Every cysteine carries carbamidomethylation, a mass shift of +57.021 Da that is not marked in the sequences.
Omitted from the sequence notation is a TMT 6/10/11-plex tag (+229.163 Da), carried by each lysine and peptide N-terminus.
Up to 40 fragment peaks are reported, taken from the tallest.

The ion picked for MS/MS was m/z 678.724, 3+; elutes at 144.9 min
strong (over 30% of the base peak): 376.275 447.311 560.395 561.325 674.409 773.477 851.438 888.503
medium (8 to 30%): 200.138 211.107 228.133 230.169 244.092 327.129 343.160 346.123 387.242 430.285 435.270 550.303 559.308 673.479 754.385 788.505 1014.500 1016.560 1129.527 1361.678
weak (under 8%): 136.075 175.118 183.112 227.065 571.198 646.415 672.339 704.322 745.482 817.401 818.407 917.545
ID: TVMLVDQTEDILAK
Estimated probability: 99%
Competing matches: -
Intensity explained: 69%; Bond coverage: 12 of 13; Species: Felis catus; Neutral mass: 2033.150 Da; Residues whose order the peaks leave open: T1-V2
Fragment ions:
230.169 cleaved tag
244.092 internal-DQ
343.160 internal-VDQ
346.123 internal-TED
376.275 y1
430.285 b2
447.311 y2
560.395 y3
561.325 b3
646.415 a4
673.479 y4
674.409 b4
745.482 a5
773.477 b5
788.505 y5
888.503 b6
917.545 y6
1016.560 b7
1361.678 b10

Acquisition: Derived from Felis catus. Sample conditions: material: kidney cortex. Enzyme: trypsin. The instrument used was Orbitrap Fusion Lumos.